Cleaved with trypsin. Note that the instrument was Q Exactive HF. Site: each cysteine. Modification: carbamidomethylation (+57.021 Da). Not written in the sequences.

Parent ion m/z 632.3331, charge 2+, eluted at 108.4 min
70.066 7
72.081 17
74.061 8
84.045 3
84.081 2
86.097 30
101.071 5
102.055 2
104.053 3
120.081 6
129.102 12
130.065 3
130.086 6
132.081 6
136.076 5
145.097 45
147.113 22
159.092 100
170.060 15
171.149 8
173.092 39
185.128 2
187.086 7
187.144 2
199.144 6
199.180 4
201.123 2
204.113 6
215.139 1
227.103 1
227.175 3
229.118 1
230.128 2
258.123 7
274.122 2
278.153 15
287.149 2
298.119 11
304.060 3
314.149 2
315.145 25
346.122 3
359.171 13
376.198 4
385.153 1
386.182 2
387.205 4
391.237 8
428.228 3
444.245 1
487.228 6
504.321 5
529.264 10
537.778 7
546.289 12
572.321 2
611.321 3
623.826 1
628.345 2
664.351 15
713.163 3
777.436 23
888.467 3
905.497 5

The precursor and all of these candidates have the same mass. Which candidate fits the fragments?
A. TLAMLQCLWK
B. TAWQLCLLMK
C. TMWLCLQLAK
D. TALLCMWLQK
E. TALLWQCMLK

Answer B: TAWQLCLLMK. Matches (b and y ions) = 2 for A, 11 for B, 1 for C, 3 for D and 4 for E.

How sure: almost certain, 99%
Peak annotations: 74.06 [a1] | 84.05 [immonium Q-NH3] | 84.08 [immonium K-NH3] | 86.10 [immonium L/I] | 101.07 [immonium Q] | 104.05 [immonium M] | 129.10 [y1-H2O] | 130.09 [y1-NH3] | 145.10 [a2] | 147.11 [y1] | 159.09 [immonium W] | 173.09 [b2] | 199.18 [int(LL-CO)] | 227.18 [int(LL)] | 230.13 [int(AW-CO)] | 258.12 [int(AW)] | 274.12 [int(LC)] | 278.15 [y2] | 287.15 [int(WQ-CO)] | 315.15 [int(WQ)] | 359.17 [b3] | 386.18 [int(AWQ)] | 387.21 [int(LCL)] | 391.24 [y3] | 428.23 [int(WQL)] | 487.23 [b4] | 504.32 [y4] | 537.78 [y8-NH3²⁺] | 546.29 [y8²⁺] | 623.83 [prec-NH3²⁺] | 664.35 [y5] | 777.44 [y6] | 888.47 [y7-NH3] | 905.50 [y7]